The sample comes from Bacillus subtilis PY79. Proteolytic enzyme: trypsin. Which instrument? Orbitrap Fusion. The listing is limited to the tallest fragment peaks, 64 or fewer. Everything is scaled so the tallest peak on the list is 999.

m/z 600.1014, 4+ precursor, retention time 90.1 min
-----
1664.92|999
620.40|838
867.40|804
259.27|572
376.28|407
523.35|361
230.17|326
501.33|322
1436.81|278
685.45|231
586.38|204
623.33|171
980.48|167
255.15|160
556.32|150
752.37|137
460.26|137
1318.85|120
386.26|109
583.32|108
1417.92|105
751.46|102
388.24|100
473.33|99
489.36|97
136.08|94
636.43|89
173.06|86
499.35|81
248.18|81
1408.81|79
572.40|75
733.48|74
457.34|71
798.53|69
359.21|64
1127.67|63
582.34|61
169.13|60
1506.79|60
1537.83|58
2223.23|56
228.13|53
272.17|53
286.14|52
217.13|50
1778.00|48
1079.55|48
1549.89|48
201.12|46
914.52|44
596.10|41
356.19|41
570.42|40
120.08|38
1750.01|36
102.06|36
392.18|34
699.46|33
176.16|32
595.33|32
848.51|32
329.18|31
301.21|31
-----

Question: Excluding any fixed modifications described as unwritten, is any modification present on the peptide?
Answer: Yes. Modification(s): a TMT 6/10/11-plex tag on the N-terminus, a TMT 6/10/11-plex tag on K8 and a TMT 6/10/11-plex tag on K14.

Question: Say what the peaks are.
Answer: 102.06 [imm E], 120.08 [imm F], 136.08 [imm Y], 230.17 [cleaved tag], 359.21 [b1], 376.28 [y1], 457.34 [VK[TMT6plex] internal], 460.26 [b2], 523.35 [y2], 570.42 [IVK[TMT6plex] internal], 586.38 [K[TMT6plex]LD internal], 595.33 [a3], 620.40 [y3], 623.33 [b3], 685.45 [DIVK[TMT6plex] internal], 699.46 [K[TMT6plex]LDL internal], 733.48 [y4], 752.37 [b4], 848.51 [y5], 867.40 [b5], 980.48 [b6], 1079.55 [b7], 1318.85 [y7], 1408.81 [a8], 1417.92 [y8], 1436.81 [b8], 1549.89 [b9], 1664.92 [b10], 1750.01 [a11], 1778.00 [b11]

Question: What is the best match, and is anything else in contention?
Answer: [TMT6plex]-ETYEDIVK[TMT6plex]LDLPFK[TMT6plex], very high